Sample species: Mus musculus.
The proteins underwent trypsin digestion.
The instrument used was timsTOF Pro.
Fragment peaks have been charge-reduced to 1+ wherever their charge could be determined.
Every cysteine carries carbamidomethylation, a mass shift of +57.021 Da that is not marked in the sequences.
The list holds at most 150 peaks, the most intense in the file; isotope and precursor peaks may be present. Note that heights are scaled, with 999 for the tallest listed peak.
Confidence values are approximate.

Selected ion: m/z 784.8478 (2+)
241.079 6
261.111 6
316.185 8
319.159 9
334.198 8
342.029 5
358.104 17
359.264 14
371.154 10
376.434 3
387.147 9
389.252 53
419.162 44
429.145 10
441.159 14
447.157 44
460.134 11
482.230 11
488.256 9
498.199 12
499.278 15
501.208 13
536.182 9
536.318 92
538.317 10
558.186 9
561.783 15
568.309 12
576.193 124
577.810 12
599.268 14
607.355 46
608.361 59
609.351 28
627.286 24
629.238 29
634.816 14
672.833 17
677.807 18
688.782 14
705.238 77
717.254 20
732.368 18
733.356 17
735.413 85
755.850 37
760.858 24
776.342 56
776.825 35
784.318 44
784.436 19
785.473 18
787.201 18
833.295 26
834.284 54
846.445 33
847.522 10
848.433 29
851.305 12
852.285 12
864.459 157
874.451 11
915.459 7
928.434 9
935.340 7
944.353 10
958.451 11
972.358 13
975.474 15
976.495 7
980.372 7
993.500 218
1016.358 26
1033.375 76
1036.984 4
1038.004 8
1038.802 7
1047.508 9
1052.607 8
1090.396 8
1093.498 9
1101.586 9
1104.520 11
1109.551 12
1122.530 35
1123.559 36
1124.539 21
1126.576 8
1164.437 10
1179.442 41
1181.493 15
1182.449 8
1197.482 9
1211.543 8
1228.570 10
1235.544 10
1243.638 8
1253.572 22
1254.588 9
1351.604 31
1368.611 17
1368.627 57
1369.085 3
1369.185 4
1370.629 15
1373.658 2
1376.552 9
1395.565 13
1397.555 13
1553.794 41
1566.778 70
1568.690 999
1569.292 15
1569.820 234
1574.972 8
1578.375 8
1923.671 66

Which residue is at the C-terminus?
Arginine (R)

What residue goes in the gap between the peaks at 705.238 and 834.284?
Gap of 129.046 observed, consistent with residue mass 129.043 for glutamate (E).

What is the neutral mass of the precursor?
That works out to 1567.681 Da: (m/z − 1.00728) × 2.

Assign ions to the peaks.
389.252 → y2
429.145 → b4-H2O
447.157 → b4
488.256 → y7-H2O²⁺
536.318 → y3
558.186 → b5-H2O
561.783 → y8²⁺
576.193 → b5
607.355 → y4
627.286 → y9²⁺
688.782 → b11-H2O²⁺
705.238 → b6
735.413 → y5
776.342 → precursor-NH3²⁺
834.284 → b7
846.445 → y6-H2O
864.459 → y6
975.474 → y7-H2O
993.500 → y7
1016.358 → b9-NH3
1033.375 → b9
1104.520 → y8-H2O
1122.530 → y8
1253.572 → y9
1351.604 → y10-NH3
1368.611 → y10
1376.552 → b11-H2O
1568.690 → precursor

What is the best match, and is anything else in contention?
1) AEDMEEEQAFK(+86.04)R [probable]

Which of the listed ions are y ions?
y2, y3, y4, y5, y6, y7, y8, y9 and y10.

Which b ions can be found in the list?
b4, b5, b6, b7 and b9.